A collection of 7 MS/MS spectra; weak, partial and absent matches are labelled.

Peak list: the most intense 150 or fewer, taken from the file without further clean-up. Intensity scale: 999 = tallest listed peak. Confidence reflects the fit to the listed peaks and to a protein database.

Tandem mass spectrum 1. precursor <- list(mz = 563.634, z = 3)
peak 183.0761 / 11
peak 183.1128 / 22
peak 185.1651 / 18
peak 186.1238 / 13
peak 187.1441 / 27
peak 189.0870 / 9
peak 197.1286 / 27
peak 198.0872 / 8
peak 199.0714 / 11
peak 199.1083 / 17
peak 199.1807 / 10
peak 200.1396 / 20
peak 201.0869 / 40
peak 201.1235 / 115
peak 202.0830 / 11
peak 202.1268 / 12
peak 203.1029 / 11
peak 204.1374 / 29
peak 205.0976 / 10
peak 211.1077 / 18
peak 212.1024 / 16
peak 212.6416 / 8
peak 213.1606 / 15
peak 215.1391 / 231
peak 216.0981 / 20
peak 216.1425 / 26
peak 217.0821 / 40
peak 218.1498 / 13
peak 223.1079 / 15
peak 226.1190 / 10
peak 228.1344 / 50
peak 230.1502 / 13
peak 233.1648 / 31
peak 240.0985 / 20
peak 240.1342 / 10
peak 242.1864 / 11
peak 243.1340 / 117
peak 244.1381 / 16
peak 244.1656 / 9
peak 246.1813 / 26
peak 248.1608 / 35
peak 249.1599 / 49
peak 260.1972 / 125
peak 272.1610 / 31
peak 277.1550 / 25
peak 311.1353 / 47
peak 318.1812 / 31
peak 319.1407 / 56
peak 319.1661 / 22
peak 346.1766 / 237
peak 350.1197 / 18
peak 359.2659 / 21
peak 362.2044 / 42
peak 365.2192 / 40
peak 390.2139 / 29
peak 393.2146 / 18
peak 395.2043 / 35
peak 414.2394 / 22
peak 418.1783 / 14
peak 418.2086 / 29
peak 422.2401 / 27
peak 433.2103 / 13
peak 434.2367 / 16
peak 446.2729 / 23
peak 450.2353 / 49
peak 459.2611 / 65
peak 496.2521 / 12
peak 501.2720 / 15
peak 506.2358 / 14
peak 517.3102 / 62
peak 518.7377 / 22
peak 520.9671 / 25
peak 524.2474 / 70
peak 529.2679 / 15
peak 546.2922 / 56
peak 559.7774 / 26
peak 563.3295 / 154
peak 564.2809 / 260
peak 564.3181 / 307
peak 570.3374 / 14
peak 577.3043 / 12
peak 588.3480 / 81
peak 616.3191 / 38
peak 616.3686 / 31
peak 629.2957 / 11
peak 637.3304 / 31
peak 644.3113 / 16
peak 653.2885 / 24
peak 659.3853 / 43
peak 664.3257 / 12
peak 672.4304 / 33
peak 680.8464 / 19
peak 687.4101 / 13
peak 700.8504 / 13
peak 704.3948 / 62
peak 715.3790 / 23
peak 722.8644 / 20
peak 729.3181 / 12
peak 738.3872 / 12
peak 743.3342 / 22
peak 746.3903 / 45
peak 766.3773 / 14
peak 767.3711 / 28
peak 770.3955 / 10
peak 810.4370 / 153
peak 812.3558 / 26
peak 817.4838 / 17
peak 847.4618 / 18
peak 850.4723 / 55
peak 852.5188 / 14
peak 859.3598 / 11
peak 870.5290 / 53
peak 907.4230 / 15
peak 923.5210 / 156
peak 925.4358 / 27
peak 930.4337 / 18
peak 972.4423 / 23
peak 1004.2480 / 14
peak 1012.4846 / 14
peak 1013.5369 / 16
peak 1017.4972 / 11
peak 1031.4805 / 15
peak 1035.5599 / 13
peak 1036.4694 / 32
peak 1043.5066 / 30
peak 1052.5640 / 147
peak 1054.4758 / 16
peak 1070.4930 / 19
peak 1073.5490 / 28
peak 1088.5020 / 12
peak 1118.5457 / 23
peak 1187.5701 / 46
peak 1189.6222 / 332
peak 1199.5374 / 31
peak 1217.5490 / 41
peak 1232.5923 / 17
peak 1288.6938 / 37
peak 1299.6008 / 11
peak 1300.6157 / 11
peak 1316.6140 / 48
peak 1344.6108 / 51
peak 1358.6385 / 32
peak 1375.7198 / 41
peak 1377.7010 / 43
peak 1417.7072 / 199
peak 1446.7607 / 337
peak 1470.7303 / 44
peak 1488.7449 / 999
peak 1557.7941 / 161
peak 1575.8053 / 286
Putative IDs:
1. IEASVHEISNSYVLK, firm, 99%
Formula: C75H121N19O25
Backbone bonds with an ion: 11 of 14
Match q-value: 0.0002
Source protein: U3 small nucleolar RNA-associated protein 10 (UTP10, P42945)
Taxon: Saccharomyces cerevisiae
Observed mass: 1687.880 Da
Order taken from the database: N10-Y12, L14-K15
Peak assignments: 260.1972 y2, 359.2659 y3, 362.2044 y6^2+, 810.4370 y7, 923.5210 y8, 1052.5640 y9, 1189.6222 y10, 1288.6938 y11, 1375.7198 y12, 1446.7607 y13, 1575.8053 y14, 243.1340 b2, 637.3304 b6, 319.1661 b6^2+, 766.3773 b7, 242.1864 y2-H2O, 1557.7941 y14-H2O, 215.1391 a2, 395.2043 int(ASVH), 216.1425 a2 13C, 244.1381 b2 13C

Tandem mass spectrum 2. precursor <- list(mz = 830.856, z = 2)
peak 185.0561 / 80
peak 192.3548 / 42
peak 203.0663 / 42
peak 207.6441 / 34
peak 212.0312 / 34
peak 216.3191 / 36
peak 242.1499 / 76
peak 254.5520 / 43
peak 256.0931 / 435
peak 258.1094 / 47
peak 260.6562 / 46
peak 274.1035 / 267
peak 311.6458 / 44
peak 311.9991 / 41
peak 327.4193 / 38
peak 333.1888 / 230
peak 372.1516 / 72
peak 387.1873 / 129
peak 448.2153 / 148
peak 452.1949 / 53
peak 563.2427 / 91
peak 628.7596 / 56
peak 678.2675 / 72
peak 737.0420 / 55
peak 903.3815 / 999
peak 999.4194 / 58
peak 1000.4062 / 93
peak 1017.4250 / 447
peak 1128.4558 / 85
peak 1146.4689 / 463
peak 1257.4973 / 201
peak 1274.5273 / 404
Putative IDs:
1. DSAIQENPQDDDGTR, firm, 99%
Formula: C64H101N21O31
Backbone bonds with an ion: 10 of 14
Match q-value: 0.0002
Source protein: E3 ubiquitin-protein ligase UBR2 (UBR2, Q07963)
Taxon: Saccharomyces cerevisiae
Observed mass: 1659.697 Da
Order taken from the database: D1-S2, P8-Q9, G13-R15
Peak assignments: 333.1888 y3, 448.2153 y4, 563.2427 y5, 678.2675 y6, 903.3815 y8, 452.1949 y8^2+, 1017.4250 y9, 1146.4689 y10, 1274.5273 y11, 203.0663 b2, 274.1035 b3, 387.1873 b4, 999.4194 y9-H2O, 1000.4062 y9-NH3, 1128.4558 y10-H2O, 1257.4973 y11-NH3, 628.7596 y11-H2O^2+, 185.0561 b2-H2O, 256.0931 b3-H2O, 242.1499 int(IQ), 258.1094 int(QE), 372.1516 int(QEN)

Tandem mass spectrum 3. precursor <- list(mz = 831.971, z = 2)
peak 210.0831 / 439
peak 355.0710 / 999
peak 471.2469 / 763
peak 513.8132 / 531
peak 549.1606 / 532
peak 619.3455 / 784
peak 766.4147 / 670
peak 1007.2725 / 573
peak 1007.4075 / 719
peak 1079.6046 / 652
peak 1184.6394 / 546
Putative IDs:
1. IIDEILTVFPVFEK, good, 90%
Formula: C81H127N15O22
Backbone bonds with an ion: 4 of 13
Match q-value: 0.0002
Source protein: eIF-2-alpha kinase GCN2 (GCN2, P15442)
Taxon: Saccharomyces cerevisiae
Observed mass: 1661.927 Da
Order taken from the database: I1-E4, L6-V8, P10-K14
Peak assignments: 619.3455 y5, 766.4147 y6, 1079.6046 y9, 471.2469 b4

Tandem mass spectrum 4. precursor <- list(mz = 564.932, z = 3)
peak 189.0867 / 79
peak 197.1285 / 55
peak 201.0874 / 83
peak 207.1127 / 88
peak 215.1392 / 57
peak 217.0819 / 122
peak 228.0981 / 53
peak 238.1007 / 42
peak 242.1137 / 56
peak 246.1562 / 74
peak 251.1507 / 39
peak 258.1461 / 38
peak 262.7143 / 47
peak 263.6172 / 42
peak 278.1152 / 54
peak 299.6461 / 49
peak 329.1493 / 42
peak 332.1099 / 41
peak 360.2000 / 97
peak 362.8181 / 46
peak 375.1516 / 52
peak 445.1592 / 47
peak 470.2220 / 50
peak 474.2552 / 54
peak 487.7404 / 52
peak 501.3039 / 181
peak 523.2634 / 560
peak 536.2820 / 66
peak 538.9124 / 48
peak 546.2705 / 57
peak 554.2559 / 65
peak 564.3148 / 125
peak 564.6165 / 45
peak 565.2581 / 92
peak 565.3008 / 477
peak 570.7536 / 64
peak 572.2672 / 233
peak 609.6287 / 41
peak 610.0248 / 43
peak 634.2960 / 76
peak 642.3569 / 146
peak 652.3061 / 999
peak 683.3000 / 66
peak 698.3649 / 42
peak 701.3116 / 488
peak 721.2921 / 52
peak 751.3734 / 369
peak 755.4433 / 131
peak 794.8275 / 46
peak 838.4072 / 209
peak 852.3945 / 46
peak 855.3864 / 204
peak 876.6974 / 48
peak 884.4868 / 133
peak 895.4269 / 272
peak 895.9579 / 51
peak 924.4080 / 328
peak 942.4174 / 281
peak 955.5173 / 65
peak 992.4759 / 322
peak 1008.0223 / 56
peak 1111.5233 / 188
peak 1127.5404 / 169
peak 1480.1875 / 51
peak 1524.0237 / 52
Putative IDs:
1. KQEADEPGSVEYNAR, firm, 99%
Formula: C70H109N21O28
Backbone bonds with an ion: 9 of 14
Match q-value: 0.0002
Source protein: Target of rapamycin complex 1 subunit KOG1 (KOG1, P38873)
Taxon: Saccharomyces cerevisiae
Observed mass: 1691.774 Da
Order taken from the database: K1-D5, A14-R15
Peak assignments: 246.1562 y2, 360.2000 y3, 523.2634 y4, 652.3061 y5, 751.3734 y6, 838.4072 y7, 895.4269 y8, 992.4759 y9, 572.2672 b5, 701.3116 b6, 855.3864 b8, 942.4174 b9, 634.2960 y5-H2O, 487.7404 y9-H2O^2+, 554.2559 b5-H2O, 683.3000 b6-H2O, 924.4080 b9-H2O, 201.0874 int(EA), 242.1137 int(PGS), 278.1152 int(YN), 445.1592 int(EADE), 470.2220 int(PGSVE)

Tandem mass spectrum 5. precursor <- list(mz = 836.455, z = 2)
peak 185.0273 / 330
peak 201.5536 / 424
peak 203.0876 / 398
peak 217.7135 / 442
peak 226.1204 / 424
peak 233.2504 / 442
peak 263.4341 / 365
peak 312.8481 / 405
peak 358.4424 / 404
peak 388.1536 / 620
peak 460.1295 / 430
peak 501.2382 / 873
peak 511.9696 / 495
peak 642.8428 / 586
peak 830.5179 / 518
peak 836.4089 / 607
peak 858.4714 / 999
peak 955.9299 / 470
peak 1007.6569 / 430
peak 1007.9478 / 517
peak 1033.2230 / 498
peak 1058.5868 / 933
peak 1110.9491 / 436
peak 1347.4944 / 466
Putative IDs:
1. [Acetyl]-MDVLLSLPQPELFK, good, 90%
Formula: C78H126N16O22S
Backbone bonds with an ion: 4 of 13
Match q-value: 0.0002
Source protein: Uncharacterized TLC domain-containing protein YPR114W (YPR114W, Q06107)
Taxon: Saccharomyces cerevisiae
Observed mass: 1670.895 Da
Order taken from the database: M1-V3, S6-L7, P8-K14
Peak assignments: 858.4714 y7, 1058.5868 y9, 388.1536 b3, 501.2382 b4

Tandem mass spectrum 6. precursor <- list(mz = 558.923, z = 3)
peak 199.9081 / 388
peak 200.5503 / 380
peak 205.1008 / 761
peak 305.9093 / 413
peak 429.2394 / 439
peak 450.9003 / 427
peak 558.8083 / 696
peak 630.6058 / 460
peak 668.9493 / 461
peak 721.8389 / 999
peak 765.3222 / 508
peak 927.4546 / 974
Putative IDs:
1. TMSQYHPSSSHDVAK, tentative, 60%
2. anything else, tentative, 40%
Observed mass: 1673.747 Da
Peak assignments: 927.4546 y9, 721.8389 y13^2+, 205.1008 a2

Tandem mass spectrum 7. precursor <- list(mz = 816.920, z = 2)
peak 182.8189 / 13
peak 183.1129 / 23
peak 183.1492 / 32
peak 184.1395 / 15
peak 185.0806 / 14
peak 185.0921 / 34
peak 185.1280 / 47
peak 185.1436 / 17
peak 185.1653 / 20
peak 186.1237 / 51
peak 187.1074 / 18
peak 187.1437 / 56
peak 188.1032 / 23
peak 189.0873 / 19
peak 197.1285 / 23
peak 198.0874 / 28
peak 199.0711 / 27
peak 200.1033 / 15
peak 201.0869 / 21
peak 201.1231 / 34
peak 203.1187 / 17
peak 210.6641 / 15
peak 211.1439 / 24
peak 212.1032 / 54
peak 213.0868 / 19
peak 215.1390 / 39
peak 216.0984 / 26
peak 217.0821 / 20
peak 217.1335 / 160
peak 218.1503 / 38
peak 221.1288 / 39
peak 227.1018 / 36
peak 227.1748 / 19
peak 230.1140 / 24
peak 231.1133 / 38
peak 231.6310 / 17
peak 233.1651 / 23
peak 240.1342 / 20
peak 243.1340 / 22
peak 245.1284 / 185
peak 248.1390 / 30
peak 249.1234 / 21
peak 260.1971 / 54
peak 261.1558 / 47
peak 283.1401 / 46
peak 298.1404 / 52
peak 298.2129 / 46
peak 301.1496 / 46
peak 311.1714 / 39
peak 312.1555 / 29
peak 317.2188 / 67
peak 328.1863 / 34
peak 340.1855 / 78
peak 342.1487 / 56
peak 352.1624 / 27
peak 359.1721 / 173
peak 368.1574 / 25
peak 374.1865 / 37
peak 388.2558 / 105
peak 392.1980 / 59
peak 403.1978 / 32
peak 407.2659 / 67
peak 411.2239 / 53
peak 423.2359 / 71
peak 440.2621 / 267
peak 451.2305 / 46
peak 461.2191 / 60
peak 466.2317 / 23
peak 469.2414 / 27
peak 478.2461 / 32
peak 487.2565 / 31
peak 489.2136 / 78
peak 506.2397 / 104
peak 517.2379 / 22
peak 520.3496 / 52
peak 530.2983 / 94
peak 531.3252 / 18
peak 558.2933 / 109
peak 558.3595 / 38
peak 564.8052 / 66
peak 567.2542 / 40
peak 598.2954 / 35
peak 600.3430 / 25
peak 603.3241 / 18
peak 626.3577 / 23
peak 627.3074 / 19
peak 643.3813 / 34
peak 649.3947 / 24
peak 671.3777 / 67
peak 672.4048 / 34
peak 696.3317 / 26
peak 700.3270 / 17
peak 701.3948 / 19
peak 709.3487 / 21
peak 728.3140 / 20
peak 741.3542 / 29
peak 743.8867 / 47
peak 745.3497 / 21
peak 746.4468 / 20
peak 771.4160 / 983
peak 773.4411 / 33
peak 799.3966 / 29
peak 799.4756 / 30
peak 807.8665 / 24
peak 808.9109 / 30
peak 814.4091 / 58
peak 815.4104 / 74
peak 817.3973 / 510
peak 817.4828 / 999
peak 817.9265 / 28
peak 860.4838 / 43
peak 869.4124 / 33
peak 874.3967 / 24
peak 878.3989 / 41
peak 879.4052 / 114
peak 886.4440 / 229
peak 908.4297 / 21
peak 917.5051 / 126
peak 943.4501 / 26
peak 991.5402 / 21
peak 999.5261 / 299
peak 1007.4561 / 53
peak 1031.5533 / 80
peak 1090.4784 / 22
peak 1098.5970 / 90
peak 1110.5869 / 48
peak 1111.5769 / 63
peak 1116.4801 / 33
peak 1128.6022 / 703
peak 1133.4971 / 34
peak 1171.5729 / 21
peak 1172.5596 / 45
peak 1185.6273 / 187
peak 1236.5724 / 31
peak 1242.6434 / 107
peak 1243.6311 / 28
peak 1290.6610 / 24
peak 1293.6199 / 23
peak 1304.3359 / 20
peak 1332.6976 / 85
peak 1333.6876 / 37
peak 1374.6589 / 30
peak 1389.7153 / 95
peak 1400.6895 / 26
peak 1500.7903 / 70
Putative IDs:
1. AGATFSVIDPAYPPAR, good, 95%
Formula: C75H113N19O22
Backbone bonds with an ion: 9 of 15
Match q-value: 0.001
Source protein: L-2-aminoadipate reductase (LYS2, P07702)
Taxon: Saccharomyces cerevisiae
Observed mass: 1631.825 Da
Order taken from the database: A1-A3, P10-A11, P13-R16
Peak assignments: 440.2621 y4, 603.3241 y5, 771.4160 y7, 886.4440 y8, 999.5261 y9, 1098.5970 y10, 1185.6273 y11, 1332.6976 y12, 200.1033 b3, 301.1496 b4, 423.2359 y4-NH3, 869.4124 y8-NH3, 743.8867 y14-H2O^2+, 283.1401 b4-H2O, 517.2379 b6-H2O, 212.1032 int(GAT-H2O), 230.1140 int(GAT), 328.1863 int(VID)

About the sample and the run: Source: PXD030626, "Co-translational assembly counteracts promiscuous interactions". The sample originates from Saccharomyces cerevisiae. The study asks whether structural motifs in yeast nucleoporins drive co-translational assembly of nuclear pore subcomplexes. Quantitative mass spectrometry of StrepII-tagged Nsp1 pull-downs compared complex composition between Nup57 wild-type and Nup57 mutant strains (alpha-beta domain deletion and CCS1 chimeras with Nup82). Sample details: material: affinity pull-down eluate. Proteins were subjected to digestion with trypsin. Spectrometer: Orbitrap Fusion Lumos. Processing: isotope clusters collapsed and converted to charge 1; other peaks left as measured.